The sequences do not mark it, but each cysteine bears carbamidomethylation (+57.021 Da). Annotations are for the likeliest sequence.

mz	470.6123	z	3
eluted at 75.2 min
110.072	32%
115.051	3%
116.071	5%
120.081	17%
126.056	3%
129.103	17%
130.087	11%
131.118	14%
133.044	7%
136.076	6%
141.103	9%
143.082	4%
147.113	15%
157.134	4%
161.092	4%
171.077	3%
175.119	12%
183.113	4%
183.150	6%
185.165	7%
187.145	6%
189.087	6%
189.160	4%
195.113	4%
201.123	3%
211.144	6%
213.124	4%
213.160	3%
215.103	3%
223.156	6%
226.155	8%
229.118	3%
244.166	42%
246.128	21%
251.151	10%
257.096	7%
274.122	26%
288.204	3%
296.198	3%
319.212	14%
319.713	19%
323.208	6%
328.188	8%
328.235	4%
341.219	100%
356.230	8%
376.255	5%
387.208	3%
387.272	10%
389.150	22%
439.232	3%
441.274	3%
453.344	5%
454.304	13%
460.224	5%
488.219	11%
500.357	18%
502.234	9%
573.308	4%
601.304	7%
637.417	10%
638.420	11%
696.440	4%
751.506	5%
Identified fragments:
147.113 y1
244.166 y2
341.219 y3
454.304 y4
696.440 y5
274.122 b2
387.208 b3
502.234 b4
601.304 b5
129.103 y1-H2O
130.087 y1-NH3
226.155 y2-H2O
323.208 y3-H2O
246.128 a2
573.308 a5
328.188 int. LDV
389.150 int. CLD
441.274 int. LDVL
488.219 int. CLDV
133.044 immonium C(cam)
Assignment: ICLDVLK[+114.0429]LPPK, probability 99%
Calculated monoisotopic mass: 1408.8112 Da; Precursor mass error: +2.7 ppm; Intensity explained: 51%; Cleavages seen: 9 of 10; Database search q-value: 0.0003; Protein: Ubiquitin-conjugating enzyme E2 T (UBE2T, Q9NPD8); Protein's organism: Homo sapiens; Stretches of unproven order: I1-C2

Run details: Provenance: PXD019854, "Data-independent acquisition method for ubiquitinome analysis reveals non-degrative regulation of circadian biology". Sample source (organism): Homo sapiens. Experimental condition: strain: U2OS; material: cells; treatment: MG132 (proteasome inhibitor); dose: 10 µM; time: 4 h; medium: DMEM with 10% fetal bovine serum; extract: diGly (K-ε-GG) antibody enrichment; fraction: pool P2. The proteins had been digested by trypsin. Fragment spectra were generated by HCD and measured on Q Exactive.